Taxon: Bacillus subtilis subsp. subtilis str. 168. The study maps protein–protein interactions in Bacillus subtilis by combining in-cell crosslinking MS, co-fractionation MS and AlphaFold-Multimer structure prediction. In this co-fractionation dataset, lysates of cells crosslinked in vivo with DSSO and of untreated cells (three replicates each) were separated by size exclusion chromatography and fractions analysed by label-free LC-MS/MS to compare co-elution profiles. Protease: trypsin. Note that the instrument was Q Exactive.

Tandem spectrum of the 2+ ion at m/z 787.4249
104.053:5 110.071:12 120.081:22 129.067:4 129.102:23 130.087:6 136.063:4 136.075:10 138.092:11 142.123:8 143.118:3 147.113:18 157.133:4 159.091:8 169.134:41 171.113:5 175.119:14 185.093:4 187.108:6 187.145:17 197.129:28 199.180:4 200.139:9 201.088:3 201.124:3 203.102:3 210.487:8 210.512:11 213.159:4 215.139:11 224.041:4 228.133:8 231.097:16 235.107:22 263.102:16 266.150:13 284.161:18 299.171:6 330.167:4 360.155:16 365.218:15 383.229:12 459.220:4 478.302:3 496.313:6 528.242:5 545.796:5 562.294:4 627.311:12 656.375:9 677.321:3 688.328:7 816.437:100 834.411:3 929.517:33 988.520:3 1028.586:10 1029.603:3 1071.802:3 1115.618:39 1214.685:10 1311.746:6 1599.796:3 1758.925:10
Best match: DFPVSVLPGFRPDK
Conf.: 0.99
Modifications: none | Molecular formula: C74H112N18O20 | Theoretical neutral mass: 1572.8300 Da | Bond coverage: 7 of 13 | From protein: Uronate isomerase (uxaC, O34808) | Protein positions: 174-187 | Protein's organism: Bacillus subtilis | Precursor neutral mass: 1572.835 Da | Stretches of unproven order: D1-F2, P8-D13
Peak assignments:
104.053 5 n/a
110.071 12 n/a
120.081 22 F immonium
129.067 4 n/a
129.102 23 y1-H2O
130.087 6 y1-NH3
136.063 4 n/a
136.075 10 n/a
138.092 11 n/a
142.123 8 n/a
143.118 3 n/a
147.113 18 y1
157.133 4 n/a
159.091 8 n/a
169.134 41 int(PV-CO)
171.113 5 n/a
175.119 14 n/a
185.093 4 n/a
187.108 6 int(VS)
187.145 17 n/a
197.129 28 int(PV)
199.180 4 n/a
200.139 9 n/a
201.088 3 n/a
201.124 3 n/a
203.102 3 n/a
210.487 8 n/a
210.512 11 n/a
213.159 4 int(VL)
215.139 11 n/a
224.041 4 n/a
228.133 8 n/a
231.097 16 n/a
235.107 22 a2
263.102 16 b2
266.150 13 int(PVS-H2O)
284.161 18 int(PVS)
299.171 6 n/a
330.167 4 n/a
360.155 16 b3
365.218 15 n/a
383.229 12 int(PVSV)
459.220 4 b4
478.302 3 n/a
496.313 6 int(PVSVL)
528.242 5 b5-H2O
545.796 5 n/a
562.294 4 n/a
627.311 12 b6-H2O
656.375 9 y12^2+
677.321 3 n/a
688.328 7 n/a
816.437 100 y7
834.411 3 n/a
929.517 33 y8
988.520 3 n/a
1028.586 10 y9
1029.603 3 n/a
1071.802 3 n/a
1115.618 39 y10
1214.685 10 y11
1311.746 6 y12
1599.796 3 n/a
1758.925 10 n/a